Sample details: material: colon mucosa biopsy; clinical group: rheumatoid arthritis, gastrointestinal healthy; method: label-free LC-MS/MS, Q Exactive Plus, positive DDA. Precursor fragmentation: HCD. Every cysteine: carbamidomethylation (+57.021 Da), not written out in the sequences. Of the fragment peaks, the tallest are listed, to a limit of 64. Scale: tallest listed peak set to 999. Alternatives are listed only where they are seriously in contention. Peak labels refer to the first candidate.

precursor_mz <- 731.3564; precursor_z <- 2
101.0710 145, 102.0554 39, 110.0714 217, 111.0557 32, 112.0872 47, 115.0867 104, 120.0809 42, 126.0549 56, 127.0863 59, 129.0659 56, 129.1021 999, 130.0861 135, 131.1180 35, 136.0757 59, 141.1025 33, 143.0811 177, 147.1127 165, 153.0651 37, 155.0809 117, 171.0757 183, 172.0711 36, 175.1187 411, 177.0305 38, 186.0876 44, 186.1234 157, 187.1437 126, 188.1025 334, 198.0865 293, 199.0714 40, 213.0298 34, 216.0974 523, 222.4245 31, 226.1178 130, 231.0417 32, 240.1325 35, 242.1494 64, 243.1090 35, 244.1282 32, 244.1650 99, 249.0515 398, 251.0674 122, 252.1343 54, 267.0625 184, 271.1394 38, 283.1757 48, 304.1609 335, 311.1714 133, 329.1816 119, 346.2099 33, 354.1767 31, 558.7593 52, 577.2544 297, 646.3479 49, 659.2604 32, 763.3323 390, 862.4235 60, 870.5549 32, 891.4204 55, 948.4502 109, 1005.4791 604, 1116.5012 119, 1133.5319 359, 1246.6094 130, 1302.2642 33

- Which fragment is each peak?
  175.1187 = y1, 304.1609 = y2, 577.2544 = y5, 763.3323 = y6, 948.4502 = y8, 1005.4791 = y9, 1133.5319 = y10, 1246.6094 = y11, 216.0974 = b2, 329.1816 = b3, 1116.5012 = y10-NH3, 558.7593 = y10-NH3 2+, 198.0865 = b2-H2O, 199.0714 = b2-NH3, 311.1714 = b3-H2O, 188.1025 = a2, 186.0876 = internal QG, 186.1234 = internal GK, 242.1494 = internal LQ, 243.1090 = internal QGG, 101.0710 = imm. Q, 102.0554 = imm. E, 112.0872 = imm. R-NH3

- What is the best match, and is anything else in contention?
  1) NTLQGGKWGSEER [very high, 99%]

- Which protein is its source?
  Galectin-4 (LGALS4, P56470), residues 77 to 89.

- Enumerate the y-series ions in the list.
  y1, y2, y5, y6, y8, y9, y10 and y11.